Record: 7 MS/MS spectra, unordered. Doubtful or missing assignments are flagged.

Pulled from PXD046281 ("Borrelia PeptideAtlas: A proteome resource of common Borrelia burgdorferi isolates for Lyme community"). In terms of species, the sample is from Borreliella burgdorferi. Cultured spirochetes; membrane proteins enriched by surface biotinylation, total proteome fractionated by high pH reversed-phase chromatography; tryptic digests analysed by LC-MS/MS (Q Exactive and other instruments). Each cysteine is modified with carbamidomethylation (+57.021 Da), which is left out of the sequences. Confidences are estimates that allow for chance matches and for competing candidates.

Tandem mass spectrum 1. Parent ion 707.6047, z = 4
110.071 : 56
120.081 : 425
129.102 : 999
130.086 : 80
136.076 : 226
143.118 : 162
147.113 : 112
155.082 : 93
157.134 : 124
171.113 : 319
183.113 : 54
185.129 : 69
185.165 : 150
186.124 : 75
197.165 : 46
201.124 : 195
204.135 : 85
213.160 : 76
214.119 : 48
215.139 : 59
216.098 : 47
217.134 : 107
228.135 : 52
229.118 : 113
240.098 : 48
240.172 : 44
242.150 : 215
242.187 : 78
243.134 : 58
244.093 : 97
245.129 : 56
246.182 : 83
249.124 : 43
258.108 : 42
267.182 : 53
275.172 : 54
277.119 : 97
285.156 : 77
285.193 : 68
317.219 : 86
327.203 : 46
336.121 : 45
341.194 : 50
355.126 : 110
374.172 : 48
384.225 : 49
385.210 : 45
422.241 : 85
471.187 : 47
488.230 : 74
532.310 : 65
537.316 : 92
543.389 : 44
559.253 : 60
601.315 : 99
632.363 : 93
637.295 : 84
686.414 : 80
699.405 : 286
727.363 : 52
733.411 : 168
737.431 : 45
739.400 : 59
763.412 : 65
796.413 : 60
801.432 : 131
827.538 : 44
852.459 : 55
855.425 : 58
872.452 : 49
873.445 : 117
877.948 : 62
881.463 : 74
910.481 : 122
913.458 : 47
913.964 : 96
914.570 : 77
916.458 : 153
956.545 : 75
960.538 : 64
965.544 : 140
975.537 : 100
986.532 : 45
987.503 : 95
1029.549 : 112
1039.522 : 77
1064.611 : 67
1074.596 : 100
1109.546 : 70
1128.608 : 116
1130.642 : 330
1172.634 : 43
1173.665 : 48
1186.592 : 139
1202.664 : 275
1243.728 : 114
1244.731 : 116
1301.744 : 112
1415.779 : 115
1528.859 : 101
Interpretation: VAALEQDQFAYDGYKVIDTVIM[+15.9949]GHK - 0.99
PTMs: oxidation on M22; Formula: C127H195N31O40S; Explained intensity: 41%; Bonds covered: 15 of 24; Order not shown by the fragments: V1-A2, L4-D7, D12-K15, T19-V20, G23-H24
Annotation: 147.11 [y1+] | 341.19 [y3+] | 488.23 [y4+] | 601.32 [y5+] | 801.43 [y7+] | 916.46 [y8+] | 1029.55 [y9+] | 1128.61 [y10+] | 796.41 [y14++] | 877.95 [y15++] | 913.46 [y16++] | 171.11 [b2+] | 242.15 [b3+] | 727.36 [b7+] | 855.43 [b8+] | 129.10 [y1-H2O+] | 130.09 [y1-NH3+] | 537.32 [y5-CH4SO+] | 737.43 [y7-CH4SO+] | 852.46 [y8-CH4SO+] | 965.54 [y9-CH4SO+] | 1064.61 [y10-CH4SO+] | 881.46 [y16-CH4SO++] | 143.12 [a2+] | 336.12 [int YDG] | 385.21 [int AALE] | 110.07 [Imm-H] | 120.08 [Imm-F] | 136.08 [Imm-Y] | 913.96 [y16++ M+1]

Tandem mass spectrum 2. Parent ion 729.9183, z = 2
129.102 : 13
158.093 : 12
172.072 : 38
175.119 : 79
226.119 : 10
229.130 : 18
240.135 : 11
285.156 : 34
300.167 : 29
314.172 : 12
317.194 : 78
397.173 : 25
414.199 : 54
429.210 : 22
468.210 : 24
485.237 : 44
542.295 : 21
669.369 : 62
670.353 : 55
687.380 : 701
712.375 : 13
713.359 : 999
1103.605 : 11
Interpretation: unidentified

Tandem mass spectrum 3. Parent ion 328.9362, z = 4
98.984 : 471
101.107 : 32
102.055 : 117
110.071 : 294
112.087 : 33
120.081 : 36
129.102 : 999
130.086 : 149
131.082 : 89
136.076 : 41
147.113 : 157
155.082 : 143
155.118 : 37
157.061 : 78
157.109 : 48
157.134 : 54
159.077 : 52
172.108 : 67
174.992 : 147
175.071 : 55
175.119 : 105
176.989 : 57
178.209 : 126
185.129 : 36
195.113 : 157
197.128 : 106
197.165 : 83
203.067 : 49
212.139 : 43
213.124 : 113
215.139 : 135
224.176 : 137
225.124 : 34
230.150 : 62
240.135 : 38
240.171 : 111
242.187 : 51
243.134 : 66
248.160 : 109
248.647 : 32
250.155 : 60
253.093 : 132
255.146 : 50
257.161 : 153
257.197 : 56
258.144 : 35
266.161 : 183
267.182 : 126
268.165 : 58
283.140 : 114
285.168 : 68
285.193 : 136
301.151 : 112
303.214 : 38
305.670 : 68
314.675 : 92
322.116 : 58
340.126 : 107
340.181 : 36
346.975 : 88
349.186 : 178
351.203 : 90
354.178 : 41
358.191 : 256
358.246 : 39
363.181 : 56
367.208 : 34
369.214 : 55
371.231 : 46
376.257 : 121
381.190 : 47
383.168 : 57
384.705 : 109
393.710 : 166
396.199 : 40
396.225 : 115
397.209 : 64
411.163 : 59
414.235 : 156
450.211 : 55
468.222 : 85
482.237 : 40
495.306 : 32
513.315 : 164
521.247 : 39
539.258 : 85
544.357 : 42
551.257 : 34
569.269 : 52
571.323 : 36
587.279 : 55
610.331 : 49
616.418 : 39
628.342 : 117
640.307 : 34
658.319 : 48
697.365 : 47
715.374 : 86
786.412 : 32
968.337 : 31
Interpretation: no peptide assigned

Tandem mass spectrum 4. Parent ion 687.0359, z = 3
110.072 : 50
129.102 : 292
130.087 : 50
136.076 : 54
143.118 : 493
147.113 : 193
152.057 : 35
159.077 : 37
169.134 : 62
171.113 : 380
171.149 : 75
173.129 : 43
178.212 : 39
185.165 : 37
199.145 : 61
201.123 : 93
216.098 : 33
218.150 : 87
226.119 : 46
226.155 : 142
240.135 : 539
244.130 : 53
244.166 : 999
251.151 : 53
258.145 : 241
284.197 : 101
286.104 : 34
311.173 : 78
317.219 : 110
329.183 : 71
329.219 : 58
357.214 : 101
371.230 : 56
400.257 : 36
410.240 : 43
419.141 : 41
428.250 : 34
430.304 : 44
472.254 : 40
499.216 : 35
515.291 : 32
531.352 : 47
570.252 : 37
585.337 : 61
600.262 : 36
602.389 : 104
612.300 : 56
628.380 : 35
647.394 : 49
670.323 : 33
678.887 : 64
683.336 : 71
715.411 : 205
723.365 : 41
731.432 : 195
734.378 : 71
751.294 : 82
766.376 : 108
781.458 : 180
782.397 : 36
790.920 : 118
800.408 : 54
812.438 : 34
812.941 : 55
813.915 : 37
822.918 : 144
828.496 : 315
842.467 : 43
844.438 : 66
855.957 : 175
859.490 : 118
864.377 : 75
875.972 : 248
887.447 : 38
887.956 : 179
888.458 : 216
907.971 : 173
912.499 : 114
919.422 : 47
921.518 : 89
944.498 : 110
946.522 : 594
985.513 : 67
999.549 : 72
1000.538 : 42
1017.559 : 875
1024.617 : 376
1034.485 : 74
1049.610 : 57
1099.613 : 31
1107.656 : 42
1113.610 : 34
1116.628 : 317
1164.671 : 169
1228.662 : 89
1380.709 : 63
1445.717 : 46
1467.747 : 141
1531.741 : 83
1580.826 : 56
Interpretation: AVISSEDKGM[+15.9949]PVISLRDPK as its M+1 isotope - 0.99
PTMs: oxidation on M10; Formula: C88H152N24O30S; Explained intensity: 43%; Bonds covered: 12 of 18; Order not shown by the fragments: A1-V2, S5-D7, K8-G9, P11-V12, R16-D17
Annotation: 147.11 [y1+] | 244.17 [y2+] | 515.29 [y4+] | 628.38 [y5+] | 715.41 [y6+] | 828.50 [y7+] | 1024.62 [y9+] | 678.89 [y12++] | 844.44 [y15++] | 887.96 [y16++] | 944.50 [y17++] | 171.11 [b2+] | 284.20 [b3+] | 371.23 [b4+] | 887.45 [b9+] | 1034.49 [b10+] | 907.97 [b17++] | 129.10 [y1-H2O+] | 130.09 [y1-NH3+] | 226.16 [y2-H2O+] | 1107.66 [y10-CH4SO+] | 1164.67 [y11-CH4SO+] | 812.44 [y15-CH4SO++] | 855.96 [y16-CH4SO++] | 912.50 [y17-CH4SO++] | 985.51 [y18-NH3++] | 143.12 [a2+] | 419.14 [int SSED] | 472.25 [int SLRD] | 812.94 [y15-CH4SO++ M+1] | 888.46 [y16++ M+1]

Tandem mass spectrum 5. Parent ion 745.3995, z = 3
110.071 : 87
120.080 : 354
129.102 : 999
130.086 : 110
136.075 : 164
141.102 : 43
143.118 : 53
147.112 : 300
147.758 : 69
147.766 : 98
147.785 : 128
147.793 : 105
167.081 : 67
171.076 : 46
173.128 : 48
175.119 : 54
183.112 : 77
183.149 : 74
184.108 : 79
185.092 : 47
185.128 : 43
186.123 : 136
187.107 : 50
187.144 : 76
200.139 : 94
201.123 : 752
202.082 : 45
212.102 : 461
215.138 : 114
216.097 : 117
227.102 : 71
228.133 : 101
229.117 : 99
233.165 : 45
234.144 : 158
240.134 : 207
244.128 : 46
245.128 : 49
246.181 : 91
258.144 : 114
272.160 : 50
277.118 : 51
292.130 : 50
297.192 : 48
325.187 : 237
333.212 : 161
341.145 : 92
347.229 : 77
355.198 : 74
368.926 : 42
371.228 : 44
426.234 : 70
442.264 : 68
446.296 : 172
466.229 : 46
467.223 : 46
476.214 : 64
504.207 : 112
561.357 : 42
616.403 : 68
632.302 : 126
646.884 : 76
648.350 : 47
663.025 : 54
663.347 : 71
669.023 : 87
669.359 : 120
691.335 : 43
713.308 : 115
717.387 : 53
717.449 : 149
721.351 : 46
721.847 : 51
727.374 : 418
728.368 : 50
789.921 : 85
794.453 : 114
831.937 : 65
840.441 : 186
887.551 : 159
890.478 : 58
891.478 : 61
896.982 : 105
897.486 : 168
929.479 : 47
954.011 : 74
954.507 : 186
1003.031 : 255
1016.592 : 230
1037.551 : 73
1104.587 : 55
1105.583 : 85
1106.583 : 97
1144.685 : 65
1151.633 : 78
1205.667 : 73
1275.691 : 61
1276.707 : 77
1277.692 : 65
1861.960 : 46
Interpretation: DIPNLTGDDFKEGLTAVISVK as its M+2 isotope - 0.80 / DIPN[+0.9840]LTGDDFKEGLTAVISVK as its M+1 isotope - 0.10
Annotation under the best match: 147.11 [y1+] | 246.18 [y2+] | 333.21 [y3+] | 446.30 [y4+] | 616.40 [y6+] | 717.45 [y7+] | 887.55 [y9+] | 1016.59 [y10+] | 1144.69 [y11+] | 789.92 [y15++] | 840.44 [y16++] | 896.98 [y17++] | 954.01 [y18++] | 229.12 [b2+] | 129.10 [y1-H2O+] | 130.09 [y1-NH3+] | 215.14 [y4-NH3++] | 831.94 [y16-NH3++] | 201.12 [a2+] | 272.16 [int LTG] | 325.19 [int IPN] | 371.23 [int AVIS] | 426.23 [int PNLT] | 120.08 [Imm-F] | 897.49 [y17++ M+1] | 954.51 [y18++ M+1]

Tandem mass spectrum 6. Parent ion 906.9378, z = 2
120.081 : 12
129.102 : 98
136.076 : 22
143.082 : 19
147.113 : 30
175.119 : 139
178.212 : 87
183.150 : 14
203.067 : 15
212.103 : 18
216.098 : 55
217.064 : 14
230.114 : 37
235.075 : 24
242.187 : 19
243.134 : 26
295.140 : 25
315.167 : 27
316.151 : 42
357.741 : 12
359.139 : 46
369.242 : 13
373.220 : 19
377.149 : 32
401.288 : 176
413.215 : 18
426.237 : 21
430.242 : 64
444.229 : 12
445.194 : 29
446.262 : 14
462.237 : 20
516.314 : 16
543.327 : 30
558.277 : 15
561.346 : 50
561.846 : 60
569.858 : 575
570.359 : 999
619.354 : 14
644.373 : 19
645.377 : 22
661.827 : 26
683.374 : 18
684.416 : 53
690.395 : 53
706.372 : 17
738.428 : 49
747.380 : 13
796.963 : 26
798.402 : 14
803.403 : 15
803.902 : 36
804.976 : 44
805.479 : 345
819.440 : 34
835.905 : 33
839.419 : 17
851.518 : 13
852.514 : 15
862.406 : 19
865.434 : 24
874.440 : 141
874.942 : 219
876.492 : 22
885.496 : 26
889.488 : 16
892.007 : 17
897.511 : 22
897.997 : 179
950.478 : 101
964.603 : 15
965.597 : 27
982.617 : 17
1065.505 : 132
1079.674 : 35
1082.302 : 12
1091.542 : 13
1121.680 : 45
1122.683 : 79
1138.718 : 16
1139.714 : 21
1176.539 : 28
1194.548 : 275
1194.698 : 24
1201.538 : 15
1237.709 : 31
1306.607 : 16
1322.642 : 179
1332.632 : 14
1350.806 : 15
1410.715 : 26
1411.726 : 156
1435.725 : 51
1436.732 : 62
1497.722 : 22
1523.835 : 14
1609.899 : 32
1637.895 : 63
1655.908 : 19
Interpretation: AASM[+15.9949]LKEDMEFLGPTR as its M+1 isotope - 0.99
PTMs: oxidation on M4; Formula: C77H126N20O26S2; Explained intensity: 30%; Bonds covered: 13 of 15; Order not shown by the fragments: P14-T15
Annotation: 175.12 [y1+] | 373.22 [y3+] | 430.24 [y4+] | 543.33 [y5+] | 690.40 [y6+] | 819.44 [y7+] | 950.48 [y8+] | 1065.51 [y9+] | 1194.55 [y10+] | 1322.64 [y11+] | 661.83 [y11++] | 1435.73 [y12+] | 143.08 [b2+] | 230.11 [b3+] | 377.15 [b4+] | 862.41 [b8+] | 413.22 [y4-NH3+] | 1176.54 [y10-H2O+] | 212.10 [b3-H2O+] | 359.14 [b4-H2O+] | 426.24 [b5-CH4SO+] | 683.37 [b7-CH4SO+] | 798.40 [b8-CH4SO+] | 874.44 [prec-CH4SO++] | 120.08 [Imm-F] | 874.94 [prec-CH4SO++ M+1] | 1436.73 [y12+ M+1]

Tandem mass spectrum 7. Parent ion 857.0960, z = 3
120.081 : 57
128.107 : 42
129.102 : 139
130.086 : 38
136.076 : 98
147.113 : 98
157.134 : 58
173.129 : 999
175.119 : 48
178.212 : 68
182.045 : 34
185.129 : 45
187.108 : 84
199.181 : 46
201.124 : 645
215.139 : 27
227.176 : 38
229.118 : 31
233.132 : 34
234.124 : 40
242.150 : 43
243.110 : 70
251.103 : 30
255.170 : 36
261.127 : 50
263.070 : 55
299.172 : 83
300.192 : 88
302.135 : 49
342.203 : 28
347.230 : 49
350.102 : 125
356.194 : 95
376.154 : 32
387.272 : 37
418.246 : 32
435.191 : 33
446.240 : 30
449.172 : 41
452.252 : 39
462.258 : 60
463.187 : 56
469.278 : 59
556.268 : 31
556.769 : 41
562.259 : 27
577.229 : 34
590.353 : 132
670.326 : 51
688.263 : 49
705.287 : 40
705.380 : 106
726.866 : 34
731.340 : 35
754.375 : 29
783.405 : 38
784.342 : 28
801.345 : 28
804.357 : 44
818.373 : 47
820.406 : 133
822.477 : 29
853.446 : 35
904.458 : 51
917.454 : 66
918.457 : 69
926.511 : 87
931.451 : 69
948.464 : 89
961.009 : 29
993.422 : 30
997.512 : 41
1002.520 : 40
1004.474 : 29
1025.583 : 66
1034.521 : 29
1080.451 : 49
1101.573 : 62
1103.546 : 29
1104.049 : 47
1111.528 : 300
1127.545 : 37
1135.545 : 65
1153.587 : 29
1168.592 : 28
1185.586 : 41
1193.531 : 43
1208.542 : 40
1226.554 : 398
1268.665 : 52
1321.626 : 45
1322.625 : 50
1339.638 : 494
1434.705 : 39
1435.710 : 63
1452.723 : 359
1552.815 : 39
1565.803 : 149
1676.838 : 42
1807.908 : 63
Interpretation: SIVSDM[+15.9949]LNQLLLDYQDDKDSIK - 0.99
PTMs: oxidation on M6; Formula: C110H181N27O41S; Explained intensity: 76%; Bonds covered: 17 of 21; Order not shown by the fragments: S1-I2, S4-D5, N8-Q9, S20-I21
Annotation: 147.11 [y1+] | 347.23 [y3+] | 462.26 [y4+] | 590.35 [y5+] | 705.38 [y6+] | 820.41 [y7+] | 948.46 [y8+] | 1111.53 [y9+] | 556.27 [y9++] | 1226.55 [y10+] | 1339.64 [y11+] | 670.33 [y11++] | 1452.72 [y12+] | 726.87 [y12++] | 1565.80 [y13+] | 783.41 [y13++] | 1807.91 [y15+] | 904.46 [y15++] | 961.01 [y16++] | 1034.52 [y17++] | 1135.55 [y19++] | 201.12 [b2+] | 300.19 [b3+] | 1004.47 [b9+] | 129.10 [y1-H2O+] | 130.09 [y1-NH3+] | 1208.54 [y10-H2O+] | 1321.63 [y11-H2O+] | 1322.63 [y11-NH3+] | 1434.71 [y12-H2O+] | 1435.71 [y12-NH3+] | 1676.84 [y14-NH3+] | 1002.52 [y17-CH4SO++] | 1103.55 [y19-CH4SO++] | 173.13 [a2+] | 187.11 [int VS] | 199.18 [int LL-CO] | 227.18 [int LL] | 229.12 [int LD] | 233.13 [int M[+15.9949]L-CO] | 242.15 [int QL] | 243.11 [int NQ] | 261.13 [int M[+15.9949]L] | 263.07 [int DM[+15.9949]] | 302.14 [int VSD] | 342.20 [int LLD] | 350.10 [int SDM[+15.9949]] | 356.19 [int LNQ] | 376.15 [int DM[+15.9949]L] | 449.17 [int VSDM[+15.9949]] | 463.19 [int SDM[+15.9949]L] | 469.28 [int LNQL] | 136.08 [Imm-Y] | 556.77 [y9++ M+1] | 1104.05 [y19-CH4SO++ M+1]